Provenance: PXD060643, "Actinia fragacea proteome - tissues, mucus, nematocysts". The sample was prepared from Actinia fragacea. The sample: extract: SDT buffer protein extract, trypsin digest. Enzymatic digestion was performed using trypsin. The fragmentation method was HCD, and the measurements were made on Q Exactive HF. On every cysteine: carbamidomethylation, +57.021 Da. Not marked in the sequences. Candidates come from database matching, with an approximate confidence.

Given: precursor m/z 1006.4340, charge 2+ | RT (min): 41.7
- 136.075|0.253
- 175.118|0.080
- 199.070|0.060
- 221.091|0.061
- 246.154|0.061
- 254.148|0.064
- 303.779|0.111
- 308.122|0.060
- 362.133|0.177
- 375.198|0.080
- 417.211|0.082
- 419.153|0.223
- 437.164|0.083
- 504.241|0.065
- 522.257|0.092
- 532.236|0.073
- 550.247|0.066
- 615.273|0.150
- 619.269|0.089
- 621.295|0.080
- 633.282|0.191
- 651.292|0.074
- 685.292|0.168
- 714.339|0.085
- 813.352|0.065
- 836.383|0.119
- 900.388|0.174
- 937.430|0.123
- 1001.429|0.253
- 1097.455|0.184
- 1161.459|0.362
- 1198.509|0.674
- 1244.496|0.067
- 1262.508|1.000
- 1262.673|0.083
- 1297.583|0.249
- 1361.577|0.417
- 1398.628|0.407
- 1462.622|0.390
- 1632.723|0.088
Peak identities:
mz,ion
175.118,y1 +R
246.154,y2 +A
375.198,y3 +E
685.292,y5 +YM(+15.99)
813.352,y6 +Q
900.388,y7 +S
1001.429,y8 +T
1161.459,y9 +C
1262.508,y10 +T
1361.577,y11 +V
1462.622,y12 +T
1632.723,y14 +GL
437.164,b4
550.247,b5 +L
651.292,b6 +T
621.295,y5-CH4SO
836.383,y7-CH4SO
937.430,y8-CH4SO
1097.455,y9-CH4SO
1198.509,y10-CH4SO
1244.496,y10-H2O
1297.583,y11-CH4SO
1398.628,y12-CH4SO
199.070,b2-H2O
362.133,b3-H2O
419.153,b4-H2O
532.236,b5-H2O
633.282,b6-H2O
221.091,YG internal
308.122,SYG internal
136.075,Imm-Y
Match: ESYGLTVTCTSQYM(+15.99)EAR, very high
PTMs: oxidation on M14
Chemical formula: C83H130N22O32S2
Intensity explained: 89%
Bond coverage: 13 of 16
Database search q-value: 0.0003
Protein: ZP domain-containing protein-like (LOC116286477, A0A6P8H8V9)
Protein positions: 45-61